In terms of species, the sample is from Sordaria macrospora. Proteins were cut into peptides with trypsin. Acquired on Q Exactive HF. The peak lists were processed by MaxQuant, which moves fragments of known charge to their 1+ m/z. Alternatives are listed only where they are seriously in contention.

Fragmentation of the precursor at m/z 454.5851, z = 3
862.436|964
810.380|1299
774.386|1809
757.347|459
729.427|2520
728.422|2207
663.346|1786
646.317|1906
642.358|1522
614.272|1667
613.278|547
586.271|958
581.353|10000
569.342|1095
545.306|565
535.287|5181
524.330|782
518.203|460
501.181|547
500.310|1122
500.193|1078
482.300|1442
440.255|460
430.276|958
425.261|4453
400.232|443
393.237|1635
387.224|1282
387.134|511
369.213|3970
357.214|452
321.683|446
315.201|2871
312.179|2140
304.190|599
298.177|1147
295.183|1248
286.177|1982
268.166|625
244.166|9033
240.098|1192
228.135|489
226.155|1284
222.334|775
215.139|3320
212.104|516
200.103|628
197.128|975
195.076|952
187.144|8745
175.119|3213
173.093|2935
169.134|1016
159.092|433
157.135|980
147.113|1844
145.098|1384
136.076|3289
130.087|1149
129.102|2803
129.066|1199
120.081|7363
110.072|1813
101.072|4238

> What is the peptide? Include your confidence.
TLTALAQQGYAPK, 0.99

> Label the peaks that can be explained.
101.072 → immonium Q
129.102 → y1-H2O
130.087 → y1-NH3
136.076 → immonium Y
145.098 → int TA-CO
147.113 → y1
173.093 → int TA
187.144 → a2
197.128 → b2-H2O
200.103 → int AQ
215.139 → b2
226.155 → y2-H2O
244.166 → y2
268.166 → int LTA-H2O
286.177 → int LTA
298.177 → b3-H2O
315.201 → y3
357.214 → int TALA
369.213 → b4-H2O
387.224 → b4
482.300 → b5-H2O
500.310 → b5
535.287 → y5
646.317 → y6-NH3
663.346 → y6
774.386 → y7-NH3
862.436 → y8

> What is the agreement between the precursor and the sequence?
Error -1.2 ppm vs. calculated m/z 454.5856.

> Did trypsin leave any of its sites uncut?
The peptide contains none.

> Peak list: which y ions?
y1, y2, y3, y5, y6 and y8.